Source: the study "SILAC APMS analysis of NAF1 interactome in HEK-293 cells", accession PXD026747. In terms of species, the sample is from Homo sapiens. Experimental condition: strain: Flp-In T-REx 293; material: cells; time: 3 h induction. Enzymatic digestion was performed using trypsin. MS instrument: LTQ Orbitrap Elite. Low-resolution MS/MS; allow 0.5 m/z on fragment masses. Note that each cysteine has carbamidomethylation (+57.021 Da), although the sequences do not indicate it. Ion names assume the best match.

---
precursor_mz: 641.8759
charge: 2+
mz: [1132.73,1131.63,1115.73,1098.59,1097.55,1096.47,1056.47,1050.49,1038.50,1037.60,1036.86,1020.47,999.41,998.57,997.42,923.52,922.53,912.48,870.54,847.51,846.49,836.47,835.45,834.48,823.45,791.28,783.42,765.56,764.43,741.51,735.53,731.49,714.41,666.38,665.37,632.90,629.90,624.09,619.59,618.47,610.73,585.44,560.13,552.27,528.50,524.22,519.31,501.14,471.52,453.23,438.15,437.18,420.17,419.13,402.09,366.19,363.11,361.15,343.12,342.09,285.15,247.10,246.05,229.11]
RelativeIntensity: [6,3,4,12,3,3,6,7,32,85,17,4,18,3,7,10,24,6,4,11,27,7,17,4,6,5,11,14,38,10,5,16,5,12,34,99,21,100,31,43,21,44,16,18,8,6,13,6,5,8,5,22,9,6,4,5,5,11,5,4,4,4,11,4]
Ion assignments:
y4 437.18
y5 552.27
y6 665.37
y7 764.43
y8 835.45
y9 922.53
y10 1037.60
y11^2 585.44
b3 361.15
b5 519.31
b6 618.47
b7 731.49
b8 846.49
b11 1132.73
y10-NH3 1020.47
b2-NH3 229.11
b7-NH3 714.41
b11-NH3 1115.73
y4-NH3 or a4 420.17
precursor-H2O^2 632.90
y4+i 438.15
y6+i 666.38
y7+i 765.56
y8+i 836.47
b8+i 847.51
y9+i 923.52
y10+i 1038.50
Peptide: LK[Label:2H(4)]DSAVLDQSAK[Label:2H(4)]
Match confidence: 0.99
Mods: a SILAC label on K2 and a SILAC label on K12; Backbone bonds with an ion: 9 of 11; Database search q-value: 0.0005; Taxon: Homo sapiens; Observed mass: 1281.737 Da; Residues whose order the peaks leave open: Q9-A11